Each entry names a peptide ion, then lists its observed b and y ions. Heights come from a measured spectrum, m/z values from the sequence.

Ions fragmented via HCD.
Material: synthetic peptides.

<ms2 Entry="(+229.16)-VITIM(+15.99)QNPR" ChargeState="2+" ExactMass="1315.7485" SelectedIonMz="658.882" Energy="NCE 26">
<x>175.119 272.172 329.239 386.215 442.323 514.273 543.370 656.454 661.309 774.393 803.490 875.440 931.548 988.524 1045.591 1142.644</x>
<y>0.150 0.310 1.000 0.040 0.520 0.100 0.280 0.290 0.060 0.150 0.140 0.390 0.110 0.730 0.380 0.030</y>
<label>"y1" "y2" "b1" "y3" "b2" "y4" "b3" "b4" "y5" "y6" "b5" "y7" "b6" "y8" "b7" "b8"</label>
</ms2>

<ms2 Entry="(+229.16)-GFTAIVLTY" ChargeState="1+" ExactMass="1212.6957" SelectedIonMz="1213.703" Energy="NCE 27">
<x>287.192 434.260 535.308 606.345 719.429 818.497 931.581 1032.629</x>
<y>0.010 0.050 0.090 0.300 0.740 1.000 0.890 0.580</y>
<label>"b1" "b2" "b3" "b4" "b5" "b6" "b7" "b8"</label>
</ms2>

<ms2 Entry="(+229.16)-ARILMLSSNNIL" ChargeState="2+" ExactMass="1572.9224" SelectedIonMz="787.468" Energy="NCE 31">
<x>245.186 301.207 464.304 507.820 551.336 608.358 665.379 683.477 721.921 814.517 927.601 1014.633 1101.665 1215.708 1329.751</x>
<y>0.030 0.010 0.020 0.020 0.020 0.200 1.000 0.020 0.400 0.030 0.030 0.020 0.020 0.030 0.050</y>
<label>"y2" "b1" "b6 2+" "b7 2+" "b8 2+" "b9 2+" "b10 2+" "b4" "b11 2+" "b5" "b6" "b7" "b8" "b9" "b10"</label>
</ms2>

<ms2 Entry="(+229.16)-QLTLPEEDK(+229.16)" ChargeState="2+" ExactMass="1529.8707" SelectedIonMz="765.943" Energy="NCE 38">
<x>358.229 376.276 423.724 471.313 491.303 572.361 620.345 685.445 749.388 846.441 911.540 959.525 1040.583 1060.572 1155.609 1173.656</x>
<y>0.760 0.700 0.030 0.430 0.170 0.790 0.160 0.420 0.050 1.000 0.050 0.180 0.020 0.150 0.090 0.140</y>
<label>"b1" "y1" "y5 2+" "b2" "y2" "b3" "y3" "b4" "y4" "y5" "b6" "y6" "b7" "y7" "b8" "y8"</label>
</ms2>